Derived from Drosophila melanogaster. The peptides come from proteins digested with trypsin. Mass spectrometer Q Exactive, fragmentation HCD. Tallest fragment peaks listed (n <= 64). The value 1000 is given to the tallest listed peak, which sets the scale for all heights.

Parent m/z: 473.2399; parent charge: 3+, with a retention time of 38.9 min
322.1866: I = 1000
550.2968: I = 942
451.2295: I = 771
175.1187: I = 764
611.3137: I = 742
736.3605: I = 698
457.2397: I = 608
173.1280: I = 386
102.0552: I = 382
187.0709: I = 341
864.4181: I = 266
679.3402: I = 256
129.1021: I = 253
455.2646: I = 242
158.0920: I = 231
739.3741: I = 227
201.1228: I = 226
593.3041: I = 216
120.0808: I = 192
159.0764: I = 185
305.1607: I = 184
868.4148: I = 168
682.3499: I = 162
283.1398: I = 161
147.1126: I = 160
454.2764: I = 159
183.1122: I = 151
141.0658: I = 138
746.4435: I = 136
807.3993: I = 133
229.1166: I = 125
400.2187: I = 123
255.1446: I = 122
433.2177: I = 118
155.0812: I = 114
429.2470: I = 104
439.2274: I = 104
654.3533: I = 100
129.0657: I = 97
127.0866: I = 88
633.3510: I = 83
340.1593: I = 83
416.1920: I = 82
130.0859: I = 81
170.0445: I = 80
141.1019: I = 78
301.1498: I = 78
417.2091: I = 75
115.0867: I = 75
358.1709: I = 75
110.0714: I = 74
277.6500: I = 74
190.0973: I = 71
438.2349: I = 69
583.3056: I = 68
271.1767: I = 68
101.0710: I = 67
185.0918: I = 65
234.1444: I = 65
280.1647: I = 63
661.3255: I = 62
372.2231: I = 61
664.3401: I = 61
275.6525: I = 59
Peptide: KGDVGPGAGEVEFR
Probability: 0.99
Competing matches: -
Modified residues: none; Chemical formula: C61H96N18O21; Theoretical neutral mass: 1416.6997 Da; Matched intensity: 77%; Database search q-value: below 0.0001
Identified fragments: [(101.0710, "internal-GA-CO"), (102.0552, "imm(E)"), (120.0808, "imm(F)"), (127.0866, "internal-GP-CO"), (129.0657, "internal-GA"), (155.0812, "internal-GP"), (158.0920, "y1-NH3"), (159.0764, "internal-GE-CO"), (175.1187, "y1"), (187.0709, "internal-GE"), (201.1228, "internal-EV-CO"), (229.1166, "internal-EV"), (275.6525, "y4²⁺"), (277.6500, "b6²⁺"), (283.1398, "b3-H2O"), (301.1498, "b3"), (305.1607, "y2-NH3"), (322.1866, "y2"), (372.2231, "a4"), (400.2187, "b4"), (429.2470, "a5"), (433.2177, "y3-H2O"), (439.2274, "b5-H2O"), (451.2295, "y3"), (457.2397, "b5"), (550.2968, "y4"), (593.3041, "b7-H2O"), (611.3137, "b7"), (654.3533, "a8"), (661.3255, "y5-H2O"), (664.3401, "b8-H2O"), (679.3402, "y5"), (682.3499, "b8"), (736.3605, "y6"), (739.3741, "b9"), (807.3993, "y7"), (864.4181, "y8"), (868.4148, "b10")]